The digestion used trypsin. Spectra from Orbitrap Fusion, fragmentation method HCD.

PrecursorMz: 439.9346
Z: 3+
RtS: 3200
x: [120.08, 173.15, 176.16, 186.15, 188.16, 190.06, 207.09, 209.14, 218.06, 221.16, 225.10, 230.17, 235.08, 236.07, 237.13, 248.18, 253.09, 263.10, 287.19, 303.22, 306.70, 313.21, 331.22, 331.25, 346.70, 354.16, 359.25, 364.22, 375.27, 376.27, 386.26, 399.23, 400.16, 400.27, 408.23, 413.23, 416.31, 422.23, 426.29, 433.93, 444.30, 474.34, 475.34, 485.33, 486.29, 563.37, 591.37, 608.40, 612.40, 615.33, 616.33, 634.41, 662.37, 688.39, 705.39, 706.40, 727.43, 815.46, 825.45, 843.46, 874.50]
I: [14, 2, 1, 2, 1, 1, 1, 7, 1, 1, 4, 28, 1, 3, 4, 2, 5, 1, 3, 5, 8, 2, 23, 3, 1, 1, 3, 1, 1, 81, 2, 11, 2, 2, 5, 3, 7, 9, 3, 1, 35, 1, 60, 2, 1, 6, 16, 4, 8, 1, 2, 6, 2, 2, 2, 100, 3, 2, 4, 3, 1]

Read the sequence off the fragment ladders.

The neutral mass of the precursor (m/z 439.9346, 3+) is 1316.782 Da.

Beginning at water plus a proton (19.018), read the y ions from the C-terminus:
y1 376.27: +357.25 = K(+229.16)
y2 475.34: +99.07 = V
y3 612.40: +137.06 = H
y4 727.43: +115.03 = D
y5 874.50: +147.07 = F
Spacing between the final y ion and MH+: 443.29 = a gap (could be L/I + T, after taking off the terminal +229.16, in either order)

b ions, from the N-terminus, starting at a proton (1.007):
b1 331.22: +330.21 = T with the terminal +229.16
b2 444.30: +113.08 = L/I
b3 591.37: +147.07 = F
b4 706.40: +115.03 = D
b5 843.46: +137.06 = H
Between the last b ion and the whole peptide (MH+ - H2O): 456.32 = a gap (could be K(+229.16) + V, in either order)

Matched peptide: (+229.16)-TLFDHVK(+229.16). Calculated mass: 1316.786 Da. Note that the steps do not separate L from I.

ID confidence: confident
Interpreted peaks:
706.40  b4
376.27  y1
475.34  y2
444.30  b2
230.17  cleaved tag
331.22  b1
591.37  b3
120.08  Imm-F
422.23  b5^2
306.70  y3^2
612.40  y3
209.14  internal HV-CO
416.31  a2
563.37  a3
253.09  internal DH
303.22  a1
225.10  internal DH-CO
237.13  internal HV
825.45  b5-H2O
843.46  b5
727.43  y4
413.23  b5-H2O^2
426.29  b2-H2O
359.25  y1-NH3
815.46  a5
400.16  internal FDH
688.39  b4-H2O
263.10  internal FD
364.22  y4^2
433.93  precursor-H2O^3
874.50  y5